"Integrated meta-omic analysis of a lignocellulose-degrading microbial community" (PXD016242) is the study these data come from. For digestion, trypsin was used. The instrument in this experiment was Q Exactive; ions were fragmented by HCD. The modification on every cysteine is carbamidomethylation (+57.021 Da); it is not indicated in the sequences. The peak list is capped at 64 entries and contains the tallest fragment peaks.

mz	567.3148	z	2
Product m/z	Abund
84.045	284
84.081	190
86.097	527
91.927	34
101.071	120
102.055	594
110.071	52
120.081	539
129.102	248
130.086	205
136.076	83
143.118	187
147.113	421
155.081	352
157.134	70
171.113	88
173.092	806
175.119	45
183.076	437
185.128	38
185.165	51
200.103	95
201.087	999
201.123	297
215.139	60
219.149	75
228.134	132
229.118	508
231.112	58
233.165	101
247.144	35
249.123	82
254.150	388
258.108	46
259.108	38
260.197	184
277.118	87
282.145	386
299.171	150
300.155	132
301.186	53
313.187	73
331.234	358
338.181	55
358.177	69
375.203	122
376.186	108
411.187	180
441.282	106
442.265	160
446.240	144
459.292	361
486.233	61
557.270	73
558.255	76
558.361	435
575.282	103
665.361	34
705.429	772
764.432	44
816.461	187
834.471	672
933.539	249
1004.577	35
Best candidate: EAVEFVQALK
Estimated confidence: confident, 99%
Modified residues: none
Molecular formula: C52H84N12O16
Monoisotopic mass: 1132.6128 Da
Precursor error: +2.0 ppm
Cleavages seen: 9 of 9
From protein: Triosephosphate isomerase (tpiA, A3DBQ1)
Protein positions: 19-28
Taxon: Acetivibrio thermocellus
Neutral mass: 1132.615 Da
Residues the ladder does not order: none
Fragment annotation: 201.087 (b2), 173.092 (a2), 705.429 (y6), 834.471 (y7), 102.055 (a1), 120.081 (imm(F)), 86.097 (imm(L/I)), 229.118 (VE internal), 183.076 (b2-H2O), 558.361 (y5), 147.113 (y1), 282.145 (b3-H2O), 459.292 (y4), 331.234 (y3), 201.123 (VE-CO internal), 84.045 (imm(E-H2O)), 933.539 (y8), 129.102 (y1-H2O), 130.086 (y1-NH3), 84.081 (imm(K-NH3)), 816.461 (y7-H2O), 143.118 (AV-CO internal), 260.197 (y2), 411.187 (b4-H2O), 442.265 (y4-NH3), 299.171 (VQA internal), 446.240 (FVQA internal), 300.155 (b3), 228.134 (VQ internal), 375.203 (FVQ internal), 101.071 (imm(Q)), 376.186 (VEF internal), 441.282 (y4-H2O), 200.103 (QA internal), 171.113 (AV internal), 277.118 (EF internal), 249.123 (EF-CO internal), 558.255 (b5-H2O), 219.149 (FV-CO internal), 313.187 (QAL internal), 157.134 (AL-CO internal), 358.177 (VEF-H2O internal), 185.128 (AL internal), 259.108 (EF-H2O internal), 1004.577 (y9), 247.144 (FV internal)